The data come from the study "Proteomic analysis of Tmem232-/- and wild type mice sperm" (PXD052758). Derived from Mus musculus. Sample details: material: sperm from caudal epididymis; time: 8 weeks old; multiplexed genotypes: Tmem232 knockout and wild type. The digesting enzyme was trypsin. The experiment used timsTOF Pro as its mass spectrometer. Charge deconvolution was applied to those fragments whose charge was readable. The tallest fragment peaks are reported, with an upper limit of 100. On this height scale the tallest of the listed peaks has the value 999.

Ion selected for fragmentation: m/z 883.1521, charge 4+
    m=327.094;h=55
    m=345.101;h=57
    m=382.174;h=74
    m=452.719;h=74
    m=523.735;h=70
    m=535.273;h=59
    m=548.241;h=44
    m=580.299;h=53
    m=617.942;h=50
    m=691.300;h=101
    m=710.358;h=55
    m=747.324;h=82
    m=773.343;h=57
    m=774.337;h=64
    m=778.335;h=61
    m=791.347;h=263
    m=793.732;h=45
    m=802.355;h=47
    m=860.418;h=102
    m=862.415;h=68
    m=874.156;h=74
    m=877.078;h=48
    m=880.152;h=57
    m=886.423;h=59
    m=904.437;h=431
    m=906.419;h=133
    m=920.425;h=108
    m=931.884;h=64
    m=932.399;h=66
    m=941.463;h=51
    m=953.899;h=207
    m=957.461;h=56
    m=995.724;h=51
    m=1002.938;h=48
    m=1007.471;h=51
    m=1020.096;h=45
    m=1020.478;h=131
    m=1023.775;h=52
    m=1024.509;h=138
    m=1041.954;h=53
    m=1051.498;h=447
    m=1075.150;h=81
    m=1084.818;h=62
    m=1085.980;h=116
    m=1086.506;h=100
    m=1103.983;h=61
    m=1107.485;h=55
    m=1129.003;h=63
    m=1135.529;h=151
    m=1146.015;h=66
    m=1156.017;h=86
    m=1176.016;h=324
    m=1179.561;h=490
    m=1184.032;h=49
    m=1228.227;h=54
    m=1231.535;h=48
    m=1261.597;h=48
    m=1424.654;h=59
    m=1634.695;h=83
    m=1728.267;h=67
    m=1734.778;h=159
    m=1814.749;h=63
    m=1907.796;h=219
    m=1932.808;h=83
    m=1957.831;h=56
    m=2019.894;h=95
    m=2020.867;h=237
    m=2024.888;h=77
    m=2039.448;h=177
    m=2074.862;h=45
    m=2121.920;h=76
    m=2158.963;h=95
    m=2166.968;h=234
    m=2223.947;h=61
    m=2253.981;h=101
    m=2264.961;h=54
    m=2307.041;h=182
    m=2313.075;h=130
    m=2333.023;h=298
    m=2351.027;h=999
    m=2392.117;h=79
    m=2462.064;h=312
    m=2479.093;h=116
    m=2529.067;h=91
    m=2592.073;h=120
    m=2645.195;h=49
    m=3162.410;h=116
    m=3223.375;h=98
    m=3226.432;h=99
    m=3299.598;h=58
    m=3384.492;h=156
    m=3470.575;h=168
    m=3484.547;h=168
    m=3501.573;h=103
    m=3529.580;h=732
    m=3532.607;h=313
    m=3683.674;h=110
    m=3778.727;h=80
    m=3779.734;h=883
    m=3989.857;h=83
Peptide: FRC(cam)PETLFQPSFIGMESAGIHETTYNSIMK with a calcium ion in place of two protons (+37.947 Da); the site is not settled
Est. probability: 40%
Close rivals: something else - 60%
Observed mass: 3528.579 Da
Interpreted peaks: y8+ (957.461), y9+ +E (1086.506), y17++ (953.899), y18+ +I (2019.894), y19+ +F (2166.968), y20+ +S (2253.981), y21+ +P (2351.027), y21++ (1176.016), y22+ +Q (2479.093), y28+ (3226.432), b6+ (791.347), b7+ +L (904.437), b7++ (452.719), b8+ +F (1051.498), b9+ +Q (1179.561), b15++ (906.419), b20+ (2307.041), b28+++ (1084.818), y21-H2O+ (2333.023), y22-NH3+ (2462.064), y22-NH3++ (1231.535), b6-H2O+ (773.343), b7-H2O+ (886.423), precursor+ (3529.580)